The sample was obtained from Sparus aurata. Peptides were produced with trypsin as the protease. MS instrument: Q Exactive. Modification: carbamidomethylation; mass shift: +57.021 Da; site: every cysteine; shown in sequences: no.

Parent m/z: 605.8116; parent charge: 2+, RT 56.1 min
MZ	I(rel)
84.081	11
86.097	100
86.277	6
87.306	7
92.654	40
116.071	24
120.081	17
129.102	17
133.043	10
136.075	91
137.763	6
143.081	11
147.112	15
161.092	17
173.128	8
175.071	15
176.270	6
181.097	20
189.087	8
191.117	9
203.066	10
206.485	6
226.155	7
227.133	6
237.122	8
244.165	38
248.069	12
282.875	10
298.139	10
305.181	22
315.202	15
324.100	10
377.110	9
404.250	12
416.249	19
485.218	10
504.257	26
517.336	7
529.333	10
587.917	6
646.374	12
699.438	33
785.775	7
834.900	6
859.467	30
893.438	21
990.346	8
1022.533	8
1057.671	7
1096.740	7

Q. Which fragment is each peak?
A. 84.081 = immonium K-17, 86.097 = immonium L/I, 129.102 = y1-18, 133.043 = immonium C(cam), 136.075 = immonium Y, 147.112 = y1, 161.092 = a2, 189.087 = b2, 226.155 = y2-18, 244.165 = y2, 315.202 = y3, 324.100 = int YC, 416.249 = y4, 529.333 = y5, 699.438 = y7, 859.467 = y8, 1022.533 = y9

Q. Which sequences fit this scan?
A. STYCGILTAPK
P(correct): 99%
Apparently also in the isolation window: DSLSCEIVSAK (2+), giving 203.066 = b2, 305.181 = y3, 404.250 = y4, 517.336 = y5, 646.374 = y6, 893.438 = y8